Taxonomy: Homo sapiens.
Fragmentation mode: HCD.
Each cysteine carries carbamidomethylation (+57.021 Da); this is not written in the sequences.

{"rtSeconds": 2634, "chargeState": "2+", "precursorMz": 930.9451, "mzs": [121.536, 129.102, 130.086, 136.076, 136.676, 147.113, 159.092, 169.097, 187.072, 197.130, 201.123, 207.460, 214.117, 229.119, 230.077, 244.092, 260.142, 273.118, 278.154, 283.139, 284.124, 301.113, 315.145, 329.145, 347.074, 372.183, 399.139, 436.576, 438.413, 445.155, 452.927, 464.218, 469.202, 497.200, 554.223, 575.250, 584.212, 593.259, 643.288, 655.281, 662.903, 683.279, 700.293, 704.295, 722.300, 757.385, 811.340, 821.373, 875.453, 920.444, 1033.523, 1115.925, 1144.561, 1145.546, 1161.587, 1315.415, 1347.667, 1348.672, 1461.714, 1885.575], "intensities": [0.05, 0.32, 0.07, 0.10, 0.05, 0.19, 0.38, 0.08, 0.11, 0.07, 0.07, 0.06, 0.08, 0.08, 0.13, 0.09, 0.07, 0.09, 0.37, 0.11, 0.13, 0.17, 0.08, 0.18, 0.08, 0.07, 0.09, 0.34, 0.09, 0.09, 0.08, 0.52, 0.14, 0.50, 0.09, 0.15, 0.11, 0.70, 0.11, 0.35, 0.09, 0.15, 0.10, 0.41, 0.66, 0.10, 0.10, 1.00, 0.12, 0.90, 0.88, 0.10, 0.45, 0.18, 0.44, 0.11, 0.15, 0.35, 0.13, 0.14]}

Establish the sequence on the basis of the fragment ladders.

A precursor at m/z 930.9451 with charge 2+ means a neutral mass of 1859.876 Da.

Series: y; read from: C-terminus; start: water plus a proton (19.018):
y1 147.113: +128.095 = K
y2 278.154: +131.041 = M
y? 464.218: +186.064 = a gap (could be W, or A + D, or E + G, in either order)
y? 593.259: +129.041 = E
y? 722.300: +129.041 = E
y? 821.373: +99.073 = V
y? 920.444: +99.071 = V
y? 1033.523: +113.079 = L/I
y? 1161.587: +128.064 = Q
y? 1347.667: +186.080 = W
y? 1461.714: +114.047 = N
Interval from the last y ion to the full peptide (MH+): 399.17 = residues left unassigned

b ladder as read from the N-terminus, with a proton (1.007) as the base:
b? 214.117: +213.110 = a gap (could be G + R, or N + V, in either order)
b? 329.145: +115.028 = D
b? 700.293: +371.148 = residues left unassigned

From b 329.145, y 1461.714 and the neutral mass: 71.03 = A

Reading, N- to C-terminus: (213.110 Da)DANWQLVVEE(186.064 Da)MK (unresolved stretches are given as masses). Each L may be isoleucine.

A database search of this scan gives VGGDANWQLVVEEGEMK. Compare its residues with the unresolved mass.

Gap 213.110 -> VGG (213.111)
Gap 186.064 -> GE (186.064)
The peptide's calculated mass is 1859.872 Da.

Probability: 99%
Labelled peaks: 147.11 y1 | 278.15 y2 | 464.22 y4 | 593.26 y5 | 722.30 y6 | 821.37 y7 | 920.44 y8 | 1033.52 y9 | 1161.59 y10 | 1347.67 y11 | 1461.71 y12 | 214.12 b3 | 329.15 b4 | 700.29 b7 | 130.09 y1-NH3 | 260.14 y2-H2O | 575.25 y5-H2O | 704.30 y6-H2O | 1144.56 y10-NH3 | 497.20 b6-NH3 | 683.28 b7-NH3 | 811.34 b8-NH3 | 129.10 a2 | 187.07 int(DA) | 201.12 int(VE-CO) | 229.12 int(VE) | 230.08 int(GGD) | 244.09 int(GDA) | 301.11 int(DAN) | 315.15 int(WQ) | 445.16 int(EEGE) | 159.09 imm W